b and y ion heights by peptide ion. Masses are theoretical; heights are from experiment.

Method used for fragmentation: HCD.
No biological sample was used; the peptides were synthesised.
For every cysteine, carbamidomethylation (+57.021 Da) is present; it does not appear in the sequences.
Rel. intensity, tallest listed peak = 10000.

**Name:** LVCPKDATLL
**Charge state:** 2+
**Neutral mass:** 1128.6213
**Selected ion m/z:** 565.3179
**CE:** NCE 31
132.102 | 7998 (y1)
213.160 | 5498 (b2)
245.186 | 4299 (y2)
373.190 | 3601 (b3)
660.393 | 1700 (y6)
713.365 | 1000 (b6)
757.445 | 8198 (y7)
784.402 | 1400 (b7)
885.450 | 10000 (b8)
917.476 | 7500 (y8)
998.534 | 2100 (b9)

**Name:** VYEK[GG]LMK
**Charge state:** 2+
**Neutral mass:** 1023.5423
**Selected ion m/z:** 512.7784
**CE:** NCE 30
147.113 | 1500 (y1)
263.139 | 2300 (b2)
278.153 | 1400 (y2)
391.237 | 1000 (y3)
392.182 | 200 (b3)
463.244 | 2200 (y6 2+)
633.375 | 2600 (y4)
747.404 | 500 (b5)
762.418 | 10000 (y5)
878.444 | 400 (b6)
925.481 | 7402 (y6)

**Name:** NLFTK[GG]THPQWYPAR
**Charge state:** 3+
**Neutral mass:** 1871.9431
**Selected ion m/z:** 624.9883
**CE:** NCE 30
175.119 | 500 (y1)
228.134 | 2300 (b2)
343.209 | 1400 (y3)
375.203 | 1000 (b3)
459.235 | 1899 (y7 2+)
506.272 | 1000 (y4)
527.765 | 500 (y8 2+)
578.288 | 800 (y9 2+)
692.352 | 1200 (y5)
699.357 | 2100 (y10 2+)
749.881 | 6099 (y11 2+)
814.404 | 1200 (b12 2+)
820.410 | 500 (y6)
823.415 | 10000 (y12 2+)
879.957 | 400 (y13 2+)
917.463 | 4500 (y7)
956.495 | 200 (b7)
1054.522 | 800 (y8)
1155.569 | 800 (y9)

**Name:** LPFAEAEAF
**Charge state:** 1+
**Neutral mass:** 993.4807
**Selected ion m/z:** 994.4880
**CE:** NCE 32
166.086 | 1154 (y1)
211.144 | 8462 (b2)
237.123 | 1346 (y2)
358.213 | 8462 (b3)
366.166 | 192 (y3)
429.250 | 10000 (b4)
437.203 | 385 (y4)
558.292 | 9614 (b5)
629.329 | 6152 (b6)
758.372 | 5190 (b7)
829.409 | 1731 (b8)
881.404 | 961 (y8)

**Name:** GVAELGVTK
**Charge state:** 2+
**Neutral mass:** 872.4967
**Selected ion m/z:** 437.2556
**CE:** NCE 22
147.113 | 100 (y1)
157.097 | 3501 (b2)
228.134 | 700 (b3)
248.160 | 400 (y2)
357.177 | 300 (b4)
359.211 | 1100 (y7 2+)
404.250 | 1000 (y4)
408.745 | 200 (y8 2+)
470.261 | 200 (b5)
517.334 | 1600 (y5)
646.377 | 1700 (y6)
717.414 | 10000 (y7)

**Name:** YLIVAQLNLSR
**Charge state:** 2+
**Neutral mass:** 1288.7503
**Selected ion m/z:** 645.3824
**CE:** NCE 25
175.119 | 400 (y1)
262.151 | 900 (y2)
277.155 | 9800 (b2)
375.235 | 400 (y3)
390.239 | 5000 (b3)
401.233 | 300 (y7 2+)
450.767 | 400 (y8 2+)
489.278 | 1700 (y4)
489.307 | 1200 (b4)
507.309 | 2100 (y9 2+)
560.344 | 700 (b5)
563.851 | 300 (y10 2+)
602.362 | 1801 (y5)
688.403 | 400 (b6)
730.421 | 4399 (y6)
801.458 | 10000 (y7)
900.526 | 9600 (y8)
1013.610 | 6201 (y9)
1028.614 | 200 (b9)
1126.694 | 200 (y10)